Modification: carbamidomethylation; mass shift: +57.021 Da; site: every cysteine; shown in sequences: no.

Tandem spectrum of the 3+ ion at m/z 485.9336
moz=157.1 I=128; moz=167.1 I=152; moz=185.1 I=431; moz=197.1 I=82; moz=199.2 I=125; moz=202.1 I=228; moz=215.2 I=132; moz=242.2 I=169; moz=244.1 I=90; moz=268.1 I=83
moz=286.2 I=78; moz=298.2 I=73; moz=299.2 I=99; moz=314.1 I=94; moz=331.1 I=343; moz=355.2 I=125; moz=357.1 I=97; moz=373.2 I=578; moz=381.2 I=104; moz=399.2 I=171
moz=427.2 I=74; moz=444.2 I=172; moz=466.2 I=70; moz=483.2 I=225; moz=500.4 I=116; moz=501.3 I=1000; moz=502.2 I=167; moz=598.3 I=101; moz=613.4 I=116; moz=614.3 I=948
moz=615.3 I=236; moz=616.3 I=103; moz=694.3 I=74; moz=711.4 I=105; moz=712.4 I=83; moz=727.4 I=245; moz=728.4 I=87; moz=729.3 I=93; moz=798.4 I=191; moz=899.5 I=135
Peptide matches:
1) SNEILTAIIQGMR[+10.0083] - 99%
Mods: a heavy SILAC label on R13
Chemical formula: C55[13C]6H108N14[15N]4O20S
Mass error: -0.1 ppm
Matched intensity: 74%
Cleavages seen: 10 of 12
Protein match: Importin subunit beta-1 (KPNB1, Q14974)
Residues: 170-182
Measured neutral mass: 1454.779 Da
Residues the ladder does not order: S1-N2, G11-M12
Fragment annotation:
ion	m/z
y1	185.1
y3	373.2
y4	501.3
y5	614.3
y6	727.4
y7	798.4
y8	899.5
b2	202.1
b3	331.1
b4	444.2
b7	729.3
y1-H2O	167.1
y2-H2O	298.2
y3-H2O	355.2
y4-H2O	483.2
b3-NH3	314.1
b4-NH3	427.2
b7-H2O	711.4
y4 13C	502.2
y5 13C	615.3
y6 13C	728.4

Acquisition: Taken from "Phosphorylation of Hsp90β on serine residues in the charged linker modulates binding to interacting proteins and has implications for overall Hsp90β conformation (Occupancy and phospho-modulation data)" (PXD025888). Sample source (organism): Homo sapiens. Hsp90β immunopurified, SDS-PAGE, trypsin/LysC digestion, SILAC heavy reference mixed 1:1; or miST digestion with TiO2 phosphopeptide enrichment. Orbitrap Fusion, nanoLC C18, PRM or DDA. Spectra from Orbitrap Fusion. Fragment m/z values are accurate only to about 0.5.